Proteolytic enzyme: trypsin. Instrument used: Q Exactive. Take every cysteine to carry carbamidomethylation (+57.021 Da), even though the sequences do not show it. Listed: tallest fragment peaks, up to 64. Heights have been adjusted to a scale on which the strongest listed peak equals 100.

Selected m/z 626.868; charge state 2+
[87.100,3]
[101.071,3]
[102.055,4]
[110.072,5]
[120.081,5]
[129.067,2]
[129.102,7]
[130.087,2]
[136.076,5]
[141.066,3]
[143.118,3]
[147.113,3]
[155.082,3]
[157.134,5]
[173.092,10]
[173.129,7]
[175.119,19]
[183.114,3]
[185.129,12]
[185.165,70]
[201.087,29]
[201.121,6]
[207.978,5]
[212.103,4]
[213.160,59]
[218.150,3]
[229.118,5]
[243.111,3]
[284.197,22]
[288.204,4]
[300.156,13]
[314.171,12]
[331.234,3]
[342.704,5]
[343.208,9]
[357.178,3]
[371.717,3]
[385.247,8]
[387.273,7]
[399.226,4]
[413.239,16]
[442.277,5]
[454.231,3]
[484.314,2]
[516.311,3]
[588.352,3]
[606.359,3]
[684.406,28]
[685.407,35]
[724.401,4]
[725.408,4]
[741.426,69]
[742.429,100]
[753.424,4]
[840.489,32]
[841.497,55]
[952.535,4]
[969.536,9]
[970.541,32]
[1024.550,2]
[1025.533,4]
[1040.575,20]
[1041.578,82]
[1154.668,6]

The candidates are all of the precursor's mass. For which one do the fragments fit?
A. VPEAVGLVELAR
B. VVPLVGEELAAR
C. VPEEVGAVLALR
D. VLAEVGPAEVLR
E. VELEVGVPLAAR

Answer: D

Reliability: confident
Identified fragments: immonium E 102.055, int GP 155.082, int LA-CO 157.134, int AE-CO 173.092, y1+ 175.119, int LA 185.129, a2+ 185.165, int AE 201.087, b2+ 213.160, int EV 229.118, b3+ 284.197, y2+ 288.204, int AEV 300.156, int LAE 314.171, y6++ 342.704, int AEVG 357.178, a4+ 385.247, y3+ 387.273, b4+ 413.239, y4+ 516.311, y6+ 684.406, y7-NH3+ 724.401, y7+ 741.426, y8+ 840.489, y9+ 969.536, y10+ 1040.575